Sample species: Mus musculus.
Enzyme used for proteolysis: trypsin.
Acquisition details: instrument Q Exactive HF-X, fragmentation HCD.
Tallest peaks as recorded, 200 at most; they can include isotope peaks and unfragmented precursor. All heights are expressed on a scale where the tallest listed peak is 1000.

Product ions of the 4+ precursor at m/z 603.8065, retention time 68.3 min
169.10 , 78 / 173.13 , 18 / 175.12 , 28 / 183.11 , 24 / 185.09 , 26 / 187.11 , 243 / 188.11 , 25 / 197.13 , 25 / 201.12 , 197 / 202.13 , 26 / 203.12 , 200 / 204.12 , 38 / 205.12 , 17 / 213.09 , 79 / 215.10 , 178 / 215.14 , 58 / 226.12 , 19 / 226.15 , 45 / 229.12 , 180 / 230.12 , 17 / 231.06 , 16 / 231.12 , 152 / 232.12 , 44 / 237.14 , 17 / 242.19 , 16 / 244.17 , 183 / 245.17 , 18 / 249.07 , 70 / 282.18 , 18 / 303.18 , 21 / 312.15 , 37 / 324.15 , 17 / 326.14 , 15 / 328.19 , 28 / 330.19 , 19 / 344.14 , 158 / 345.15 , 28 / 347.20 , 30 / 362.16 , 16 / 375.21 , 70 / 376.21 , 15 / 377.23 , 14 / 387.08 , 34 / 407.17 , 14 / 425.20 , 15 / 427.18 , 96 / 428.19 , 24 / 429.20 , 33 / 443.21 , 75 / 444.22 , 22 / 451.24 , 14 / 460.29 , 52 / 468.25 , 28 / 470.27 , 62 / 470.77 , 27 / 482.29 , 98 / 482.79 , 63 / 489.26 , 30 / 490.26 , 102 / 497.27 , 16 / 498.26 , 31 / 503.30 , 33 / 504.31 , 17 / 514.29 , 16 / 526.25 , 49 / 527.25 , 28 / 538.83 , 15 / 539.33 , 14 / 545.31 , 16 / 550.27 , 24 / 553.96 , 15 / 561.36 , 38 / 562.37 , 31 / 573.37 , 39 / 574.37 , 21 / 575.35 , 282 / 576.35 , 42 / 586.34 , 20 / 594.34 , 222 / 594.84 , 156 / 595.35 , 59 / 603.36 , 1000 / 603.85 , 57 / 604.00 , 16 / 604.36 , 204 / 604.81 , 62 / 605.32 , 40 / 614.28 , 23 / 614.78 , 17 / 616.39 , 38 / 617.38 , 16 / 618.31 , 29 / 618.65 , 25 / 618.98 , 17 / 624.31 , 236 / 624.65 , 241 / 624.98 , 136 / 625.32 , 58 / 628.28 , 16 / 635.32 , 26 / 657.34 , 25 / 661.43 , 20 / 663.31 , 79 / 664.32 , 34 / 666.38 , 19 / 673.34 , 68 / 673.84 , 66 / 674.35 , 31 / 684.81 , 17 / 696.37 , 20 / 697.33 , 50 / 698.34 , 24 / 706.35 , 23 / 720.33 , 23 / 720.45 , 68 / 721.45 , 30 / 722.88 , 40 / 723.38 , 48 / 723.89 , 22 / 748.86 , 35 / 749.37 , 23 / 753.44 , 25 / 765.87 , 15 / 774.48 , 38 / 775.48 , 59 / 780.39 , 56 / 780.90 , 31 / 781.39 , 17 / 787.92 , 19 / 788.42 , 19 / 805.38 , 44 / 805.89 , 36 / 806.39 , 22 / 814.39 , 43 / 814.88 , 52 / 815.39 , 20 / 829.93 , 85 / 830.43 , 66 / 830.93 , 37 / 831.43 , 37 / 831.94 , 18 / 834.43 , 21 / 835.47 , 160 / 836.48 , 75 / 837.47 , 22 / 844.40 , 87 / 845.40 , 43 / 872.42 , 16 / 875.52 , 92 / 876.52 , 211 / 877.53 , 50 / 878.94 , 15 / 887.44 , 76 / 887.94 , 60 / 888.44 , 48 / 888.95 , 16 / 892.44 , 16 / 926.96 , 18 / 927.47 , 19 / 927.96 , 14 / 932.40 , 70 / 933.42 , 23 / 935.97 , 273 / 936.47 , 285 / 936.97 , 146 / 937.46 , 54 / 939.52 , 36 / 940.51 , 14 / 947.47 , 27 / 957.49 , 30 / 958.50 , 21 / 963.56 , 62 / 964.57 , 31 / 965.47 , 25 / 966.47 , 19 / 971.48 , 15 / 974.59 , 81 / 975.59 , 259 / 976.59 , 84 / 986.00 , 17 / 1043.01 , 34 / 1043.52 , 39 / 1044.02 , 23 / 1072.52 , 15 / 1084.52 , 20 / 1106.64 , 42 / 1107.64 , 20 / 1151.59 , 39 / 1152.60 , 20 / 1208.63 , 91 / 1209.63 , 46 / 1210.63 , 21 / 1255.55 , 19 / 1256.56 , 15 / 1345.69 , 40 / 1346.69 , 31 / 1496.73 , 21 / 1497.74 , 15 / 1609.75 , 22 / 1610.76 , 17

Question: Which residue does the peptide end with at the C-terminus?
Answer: K (lysine).

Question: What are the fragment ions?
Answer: 244.17 y2 +PK, 375.21 y3 +M, 503.30 y4 +K, 753.44 y6 +HL, 377.23 y6(2+), 939.52 y7 +W, 470.27 y7(2+), 1208.63 y10 +GPD, 1345.69 y11 +H, 673.34 y11(2+), 722.88 y12(2+) +V, 780.39 y13(2+) +D, 829.93 y14(2+) +V, 887.44 y15(2+) +D, 935.97 y16(2+) +P, 624.31 y16(3+), 1043.01 y18(2+) +DV, 215.10 b2 +VD, 328.19 b3 +I, 443.21 b4 +D, 226.15 y2-H2O, 926.96 y16-H2O(2+), 425.20 b4-H2O, 187.11 a2, 312.15 int DVP, 344.14 int DID, 407.17 int HGPD, 427.18 int DVPD, 429.20 int DVDV, 526.25 int PDVDV, 663.31 int PDVDVH, 188.11 a2 13C, 245.17 y2 13C, 345.15 int DID 13C, 376.21 y3 13C, 428.19 int DVPD 13C, 444.22 b4 13C, 470.77 y7(2+) 13C, 527.25 int PDVDV 13C, 624.65 y16(3+) 13C, 624.98 y16(3+) 13C2, 625.32 y16(3+) 13C3, 673.84 y11(2+) 13C, 723.38 y12(2+) 13C, 723.89 y12(2+) 13C2, 780.90 y13(2+) 13C, 781.39 y13(2+) 13C2, 830.43 y14(2+) 13C, 830.93 y14(2+) 13C2, 831.43 y14(2+) 13C3, 887.94 y15(2+) 13C, 888.44 y15(2+) 13C2, 888.95 y15(2+) 13C3, 927.47 y16-H2O(2+) 13C, 927.96 y16-H2O(2+) 13C2, 936.47 y16(2+) 13C, 936.97 y16(2+) 13C2, 937.46 y16(2+) 13C3, 1043.52 y18(2+) 13C, 1044.02 y18(2+) 13C2, 1209.63 y10 13C, 1210.63 y10 13C2, 1346.69 y11 13C

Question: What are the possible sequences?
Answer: VDIDVPDVDVHGPDWHLKMPK (high)

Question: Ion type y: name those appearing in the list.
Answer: y2, y3, y4, y6, y7, y10, y11, y12, y13, y14, y15, y16 and y18.

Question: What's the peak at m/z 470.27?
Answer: m/z 470.27 is assigned as y7(2+), that is, the last 7 residues (WHLKMPK), charge 2+.